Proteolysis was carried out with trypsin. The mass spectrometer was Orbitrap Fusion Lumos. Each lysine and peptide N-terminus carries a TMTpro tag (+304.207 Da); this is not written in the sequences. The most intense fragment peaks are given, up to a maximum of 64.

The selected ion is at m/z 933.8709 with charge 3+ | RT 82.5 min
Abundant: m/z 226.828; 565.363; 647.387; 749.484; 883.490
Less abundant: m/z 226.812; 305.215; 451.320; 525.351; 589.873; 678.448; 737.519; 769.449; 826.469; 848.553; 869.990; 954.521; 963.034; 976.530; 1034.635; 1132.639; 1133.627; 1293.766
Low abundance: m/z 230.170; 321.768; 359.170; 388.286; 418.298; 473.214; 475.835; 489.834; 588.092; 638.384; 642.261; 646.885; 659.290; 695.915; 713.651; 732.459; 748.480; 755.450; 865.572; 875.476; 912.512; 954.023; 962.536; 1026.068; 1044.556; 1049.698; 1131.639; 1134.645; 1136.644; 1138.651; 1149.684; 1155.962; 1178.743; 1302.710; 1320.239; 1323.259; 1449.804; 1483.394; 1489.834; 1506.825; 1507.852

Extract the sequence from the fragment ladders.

The precursor ion at m/z 933.8709 carries charge 3+, so its neutral mass is 2798.591 Da.

y ladder (C-terminus first), start = water + proton (19.018):
y1 451.320: +432.302 = K(+304.21)
y2 565.363: +114.043 = N
y3 678.448: +113.085 = L/I
y4 749.484: +71.036 = A
y5 848.553: +99.069 = V
y6 1034.635: +186.082 = W
Mass difference, last y ion to MH+: 1764.96 = residues not identified by this step

b ladder as read from the N-terminus, with a proton (1.007) as the base:
b1 737.519: +736.512 = K(+304.21) with the terminal +304.21
b2 865.572: +128.053 = Q
b4 1049.698: +184.126 = perhaps A + L/I (order unknown)
b5 1178.743: +129.045 = E
b6 1293.766: +115.023 = D

From b 1293.766, y 1034.635 and the neutral mass: 472.20 = residues not identified by this step

Sequence with mass gaps: KQ<184.126>ED<472.20>WVALNK. Read L as L or I.

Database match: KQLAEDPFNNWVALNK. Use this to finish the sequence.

The gap of 184.126 is LA, calculated 184.121.
The gap of 472.20 is PFNN, calculated 472.207.
Total: 2798.590 Da calculated, 2798.591 Da from the precursor.

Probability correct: 0.99
Interpreted peaks: tag ion 305.215, internal PFN 359.170, y1 451.320, internal PFNN 473.214, b3++ 489.834, b4++ 525.351, y2 565.363, b5++ 589.873, b6-H2O++ 638.384, b6++ 647.387, internal PFNNW 659.290, y3 678.448, b7++ 695.915, y4-NH3 732.459, b1 737.519, y4 749.484, b8++ 769.449, b9++ 826.469, y5 848.553, b2 865.572, b10++ 883.490, b11++ 976.530, b12++ 1026.068, y6 1034.635, b4 1049.698, y7-NH3 1131.639, b5 1178.743, b6 1293.766